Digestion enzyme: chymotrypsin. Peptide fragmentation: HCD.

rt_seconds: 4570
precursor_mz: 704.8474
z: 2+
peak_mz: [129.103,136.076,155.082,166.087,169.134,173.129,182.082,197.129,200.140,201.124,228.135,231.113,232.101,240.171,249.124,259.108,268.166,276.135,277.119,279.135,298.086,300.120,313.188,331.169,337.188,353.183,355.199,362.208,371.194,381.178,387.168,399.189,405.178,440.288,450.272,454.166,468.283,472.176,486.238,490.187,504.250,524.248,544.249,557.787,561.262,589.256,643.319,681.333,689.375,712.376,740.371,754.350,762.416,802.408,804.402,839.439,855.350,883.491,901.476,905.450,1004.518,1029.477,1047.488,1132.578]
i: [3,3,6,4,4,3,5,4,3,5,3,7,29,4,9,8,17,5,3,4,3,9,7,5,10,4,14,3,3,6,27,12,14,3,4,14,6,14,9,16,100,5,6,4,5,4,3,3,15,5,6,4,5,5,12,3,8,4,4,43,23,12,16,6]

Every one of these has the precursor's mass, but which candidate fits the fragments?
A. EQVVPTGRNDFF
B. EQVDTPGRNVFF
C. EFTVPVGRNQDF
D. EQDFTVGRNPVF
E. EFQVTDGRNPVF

Answer E: EFQVTDGRNPVF.

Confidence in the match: 0.99
Interpreted peaks: 166.087 -> y1, 169.134 -> int PV-CO, 173.129 -> int VT-CO, 197.129 -> int PV, 200.140 -> int QV-CO, 201.124 -> int VT, 228.135 -> int QV, 249.124 -> a2, 259.108 -> b2-H2O, 276.135 -> int FQ, 277.119 -> b2, 362.208 -> y3, 387.168 -> b3-H2O, 405.178 -> b3, 486.238 -> b4-H2O, 504.250 -> b4, 524.248 -> b9++, 557.787 -> y10-H2O++, 689.375 -> y6, 804.402 -> y7, 905.450 -> y8, 1004.518 -> y9, 1029.477 -> b9-H2O, 1047.488 -> b9, 1132.578 -> y10